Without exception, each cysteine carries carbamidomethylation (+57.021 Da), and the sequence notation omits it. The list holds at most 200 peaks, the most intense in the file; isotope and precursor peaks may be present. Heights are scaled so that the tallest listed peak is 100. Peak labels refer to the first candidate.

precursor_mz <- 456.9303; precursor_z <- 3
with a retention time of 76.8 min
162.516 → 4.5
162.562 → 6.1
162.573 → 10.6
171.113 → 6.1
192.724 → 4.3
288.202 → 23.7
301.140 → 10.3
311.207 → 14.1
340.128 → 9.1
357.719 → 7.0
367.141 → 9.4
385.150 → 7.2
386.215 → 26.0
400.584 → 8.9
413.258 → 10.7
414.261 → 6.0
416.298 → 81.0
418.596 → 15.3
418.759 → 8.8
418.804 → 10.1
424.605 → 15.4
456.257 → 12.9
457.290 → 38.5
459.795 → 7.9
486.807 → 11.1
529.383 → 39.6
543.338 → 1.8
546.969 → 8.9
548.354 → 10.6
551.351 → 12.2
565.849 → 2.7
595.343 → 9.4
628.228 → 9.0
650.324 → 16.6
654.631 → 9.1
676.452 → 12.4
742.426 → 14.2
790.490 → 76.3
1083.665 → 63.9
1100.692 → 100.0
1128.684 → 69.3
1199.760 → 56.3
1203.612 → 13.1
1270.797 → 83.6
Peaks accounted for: 416.298 [y3] | 529.383 [y4] | 676.452 [y5] | 790.490 [y6] | 459.795 [y7++] | 171.113 [b2] | 1100.692 [y9-H3PO4] | 1199.760 [y10-H3PO4] | 742.426 [b7-H3PO4]
Interpretation: AVS[Phospho]LKNFILRK 0.99
Modifications: phosphorylation on S3
Elemental formula: C60H106N17O17P
Share of listed intensity explained: 40%
Cleavages seen: 6 of 10
Precursor neutral mass: 1367.769 Da
Order not shown by the fragments: A1-V2, S3-L4, L9-K11

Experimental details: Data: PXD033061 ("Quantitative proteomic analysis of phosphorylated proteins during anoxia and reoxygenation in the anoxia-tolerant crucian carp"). The material is from Carassius carassius. Recorded for this sample: material: brain; extract: phosphopeptides (TiO2 enrichment). Enzymatic digestion was performed using trypsin. Acquisition instrument: Q Exactive.